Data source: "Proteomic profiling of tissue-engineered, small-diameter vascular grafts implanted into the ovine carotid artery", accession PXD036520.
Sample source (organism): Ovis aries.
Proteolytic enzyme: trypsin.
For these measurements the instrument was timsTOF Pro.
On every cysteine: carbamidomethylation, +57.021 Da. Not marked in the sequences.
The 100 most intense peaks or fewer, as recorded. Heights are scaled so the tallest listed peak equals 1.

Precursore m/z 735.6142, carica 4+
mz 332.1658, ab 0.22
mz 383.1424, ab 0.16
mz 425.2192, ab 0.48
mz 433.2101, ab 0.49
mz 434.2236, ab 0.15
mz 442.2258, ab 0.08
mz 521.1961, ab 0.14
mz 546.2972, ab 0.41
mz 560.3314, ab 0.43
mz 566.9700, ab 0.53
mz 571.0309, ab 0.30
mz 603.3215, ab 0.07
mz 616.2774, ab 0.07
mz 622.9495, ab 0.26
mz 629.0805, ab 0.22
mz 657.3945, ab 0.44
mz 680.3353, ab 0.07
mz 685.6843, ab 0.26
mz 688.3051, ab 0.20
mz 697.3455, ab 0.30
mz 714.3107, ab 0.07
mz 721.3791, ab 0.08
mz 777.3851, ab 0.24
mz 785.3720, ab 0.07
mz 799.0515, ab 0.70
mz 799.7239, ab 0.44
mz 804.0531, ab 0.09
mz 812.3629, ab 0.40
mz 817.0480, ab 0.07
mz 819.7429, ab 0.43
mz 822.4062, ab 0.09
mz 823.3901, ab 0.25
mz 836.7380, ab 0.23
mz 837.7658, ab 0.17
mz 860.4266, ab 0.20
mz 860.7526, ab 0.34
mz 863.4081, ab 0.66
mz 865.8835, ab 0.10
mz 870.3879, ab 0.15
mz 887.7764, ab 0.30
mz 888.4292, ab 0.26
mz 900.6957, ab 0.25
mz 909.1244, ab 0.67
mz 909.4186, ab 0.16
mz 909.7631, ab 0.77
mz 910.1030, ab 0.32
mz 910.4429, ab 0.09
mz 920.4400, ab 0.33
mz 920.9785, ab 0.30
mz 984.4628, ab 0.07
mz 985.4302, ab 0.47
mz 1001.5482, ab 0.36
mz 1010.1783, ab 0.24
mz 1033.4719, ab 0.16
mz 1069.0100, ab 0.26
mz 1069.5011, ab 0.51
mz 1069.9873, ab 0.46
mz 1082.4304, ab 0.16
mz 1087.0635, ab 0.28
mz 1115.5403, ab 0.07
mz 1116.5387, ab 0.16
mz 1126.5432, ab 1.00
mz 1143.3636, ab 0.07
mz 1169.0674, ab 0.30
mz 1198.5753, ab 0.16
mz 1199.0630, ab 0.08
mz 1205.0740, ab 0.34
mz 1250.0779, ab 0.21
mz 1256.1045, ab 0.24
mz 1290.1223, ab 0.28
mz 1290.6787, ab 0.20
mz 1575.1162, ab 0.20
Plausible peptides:
- TLM[Oxidation]ALGSLAVTKNDGHYRGDPN[Deamidated]WFMK (uncertain, 60%)
Fragment matches: y3 425.2192 | b4 433.2101 | b5 546.2972 | b6 603.3215 | y13 2+ 812.3629 | y6 823.3901 | y24 3+ 909.1244 | y17 2+ 1033.4719 | y18 2+ 1069.0100 | y19-H2O 2+ 1116.5387 | y20 2+ 1169.0674